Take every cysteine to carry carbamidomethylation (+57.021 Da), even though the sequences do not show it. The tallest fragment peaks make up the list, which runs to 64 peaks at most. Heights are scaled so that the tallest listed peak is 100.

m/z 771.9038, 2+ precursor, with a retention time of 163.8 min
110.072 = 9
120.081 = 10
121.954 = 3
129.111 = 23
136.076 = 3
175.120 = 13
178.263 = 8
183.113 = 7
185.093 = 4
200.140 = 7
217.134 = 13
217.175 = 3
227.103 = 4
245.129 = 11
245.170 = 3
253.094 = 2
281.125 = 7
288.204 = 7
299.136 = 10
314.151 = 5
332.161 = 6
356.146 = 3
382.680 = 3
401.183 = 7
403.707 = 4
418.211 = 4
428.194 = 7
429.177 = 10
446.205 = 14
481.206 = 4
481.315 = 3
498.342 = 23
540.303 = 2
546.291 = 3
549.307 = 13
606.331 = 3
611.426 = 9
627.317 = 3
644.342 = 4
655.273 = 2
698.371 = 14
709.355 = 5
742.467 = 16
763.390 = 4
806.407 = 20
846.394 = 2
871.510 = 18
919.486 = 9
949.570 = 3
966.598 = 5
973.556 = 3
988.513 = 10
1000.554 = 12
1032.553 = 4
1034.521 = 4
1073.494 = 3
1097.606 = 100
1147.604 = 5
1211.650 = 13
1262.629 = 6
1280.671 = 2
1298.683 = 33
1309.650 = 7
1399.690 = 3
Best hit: FPSNPEEMLPILR (0.99)
Precursor error: +1.2 ppm
Explained intensity: 68%
Bonds covered: 11 of 12
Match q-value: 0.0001
Protein: Myo-inositol catabolism protein (iolE, Q2KAJ0)
Protein positions: 47-59
Neutral mass: 1541.793 Da
Residues whose order the peaks leave open: P10-I11
Peak identities: 120.081: immonium F | 175.120: y1 | 185.093: int. PS | 217.134: a2 | 227.103: int. PE | 245.129: b2 | 281.125: int. PSN-H2O | 288.204: y2 | 299.136: int. PSN | 314.151: b3-H2O | 332.161: b3 | 356.146: int. PEE | 418.211: a4 | 428.194: b4-H2O | 429.177: b4-NH3 | 446.205: b4 | 481.315: y4-NH3 | 498.342: y4 | 540.303: y9-H2O^2 | 549.307: y9^2 | 606.331: y10^2 | 611.426: y5 | 655.273: b6-NH3 | 698.371: y12^2 | 742.467: y6 | 763.390: precursor-NH3^2 | 871.510: y7 | 1000.554: y8 | 1097.606: y9 | 1211.650: y10 | 1280.671: y11-H2O | 1298.683: y11

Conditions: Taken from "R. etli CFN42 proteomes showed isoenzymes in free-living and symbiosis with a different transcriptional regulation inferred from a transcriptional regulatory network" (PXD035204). This sample is of Rhizobium etli CFN 42 origin. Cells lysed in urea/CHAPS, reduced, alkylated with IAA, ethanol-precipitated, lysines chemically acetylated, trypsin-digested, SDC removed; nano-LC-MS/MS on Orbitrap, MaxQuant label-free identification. Enzyme used for proteolysis: trypsin. Fragmentation was carried out by HCD, with LTQ as the instrument.